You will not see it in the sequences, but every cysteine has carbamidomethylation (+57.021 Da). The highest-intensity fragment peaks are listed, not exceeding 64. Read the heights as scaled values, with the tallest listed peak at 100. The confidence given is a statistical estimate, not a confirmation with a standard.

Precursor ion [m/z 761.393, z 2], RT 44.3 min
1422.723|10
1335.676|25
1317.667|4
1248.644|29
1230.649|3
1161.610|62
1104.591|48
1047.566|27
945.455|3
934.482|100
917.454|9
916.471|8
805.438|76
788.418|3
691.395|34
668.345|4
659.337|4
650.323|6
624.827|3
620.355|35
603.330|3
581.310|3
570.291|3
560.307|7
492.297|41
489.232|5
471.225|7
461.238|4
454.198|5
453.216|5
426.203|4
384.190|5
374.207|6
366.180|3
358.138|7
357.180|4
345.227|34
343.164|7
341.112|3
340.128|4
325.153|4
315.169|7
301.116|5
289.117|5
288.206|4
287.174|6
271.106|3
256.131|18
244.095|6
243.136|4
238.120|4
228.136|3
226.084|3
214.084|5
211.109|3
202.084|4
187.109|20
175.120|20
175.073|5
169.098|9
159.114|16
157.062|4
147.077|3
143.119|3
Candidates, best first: {"VSSSGGLQ(deam)NAQFGIR": 0.99}
PTMs: deamidation on Q8 | Calculated monoisotopic mass: 1520.7583 Da | Bonds covered: 13 of 14 | Residues the ladder does not order: V1-S2
Peak assignments: [(175.120, "y1"), (288.206, "y2"), (345.227, "y3"), (492.297, "y4"), (620.355, "y5"), (691.395, "y6"), (805.438, "y7"), (934.482, "y8"), (1047.566, "y9"), (1104.591, "y10"), (1161.610, "y11"), (581.310, "y11 2+"), (1248.644, "y12"), (624.827, "y12 2+"), (1335.676, "y13"), (668.345, "y13 2+"), (187.109, "b2"), (603.330, "y5-NH3"), (788.418, "y7-NH3"), (917.454, "y8-NH3"), (1317.667, "y13-H2O"), (659.337, "y13-H2O 2+"), (169.098, "b2-H2O"), (256.131, "b3-H2O"), (343.164, "b4-H2O"), (570.291, "b7-H2O"), (159.114, "a2"), (147.077, "internal-SS-CO"), (157.062, "internal-SS-H2O"), (175.073, "internal-SS"), (202.084, "internal-SGG"), (228.136, "internal-GGL"), (243.136, "internal-LQ(deam)"), (244.095, "internal-Q(deam)N"), (289.117, "internal-SSGG"), (315.169, "internal-SGGL"), (357.180, "internal-LQ(deam)N")]

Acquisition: Biological source: Homo sapiens. Protein digestion was performed with trypsin. Method used for fragmentation: HCD.